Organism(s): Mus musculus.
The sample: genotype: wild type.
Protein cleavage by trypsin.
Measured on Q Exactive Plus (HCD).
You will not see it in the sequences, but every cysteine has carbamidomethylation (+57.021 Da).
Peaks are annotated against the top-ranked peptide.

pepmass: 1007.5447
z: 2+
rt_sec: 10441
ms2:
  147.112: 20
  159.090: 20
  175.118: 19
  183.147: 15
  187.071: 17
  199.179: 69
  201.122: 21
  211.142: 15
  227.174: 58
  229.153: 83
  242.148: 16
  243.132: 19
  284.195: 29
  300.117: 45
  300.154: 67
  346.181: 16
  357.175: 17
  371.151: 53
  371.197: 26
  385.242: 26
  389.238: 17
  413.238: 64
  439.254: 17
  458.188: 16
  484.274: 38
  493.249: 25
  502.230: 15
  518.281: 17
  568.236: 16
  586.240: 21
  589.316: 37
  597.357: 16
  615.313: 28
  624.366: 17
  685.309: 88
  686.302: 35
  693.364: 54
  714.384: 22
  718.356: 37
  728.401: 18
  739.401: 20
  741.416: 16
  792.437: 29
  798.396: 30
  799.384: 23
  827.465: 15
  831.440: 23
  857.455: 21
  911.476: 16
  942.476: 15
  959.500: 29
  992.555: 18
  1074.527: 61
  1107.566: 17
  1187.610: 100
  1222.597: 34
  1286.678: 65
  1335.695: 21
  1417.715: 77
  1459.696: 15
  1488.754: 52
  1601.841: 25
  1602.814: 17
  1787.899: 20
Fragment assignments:
y1: 147.112
y3: 389.238
y4: 518.281
y5: 589.316
y6: 718.356
y7: 831.440
y8: 959.500
y9: 1074.527
y10: 1187.610
y11: 1286.678
y12: 1417.715
y13: 1488.754
y14: 1601.841
y16: 1787.899
b2: 227.174
b3: 284.195
b4: 413.238
b6: 597.357
b7: 728.401
b8: 827.465
y8-NH3: 942.476
a2: 199.179
a4: 385.242
internal GE: 187.071
internal QI: 242.148
internal EL: 243.132
internal LGE: 300.154
internal LDQ: 357.175
Candidate peptides:
- ILGELAMVLDQIEAELEK [almost certain]
Modified residues: none
Calculated mass: 2013.0704 Da
Bond coverage: 15 of 17
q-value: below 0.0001
Protein: Ganglioside-induced differentiation-associated protein 1-like 1 (Gdap1l1, Q8VE33)
Species: Mus musculus
Precursor neutral mass: 2013.075 Da
Order taken from the database: L16-E17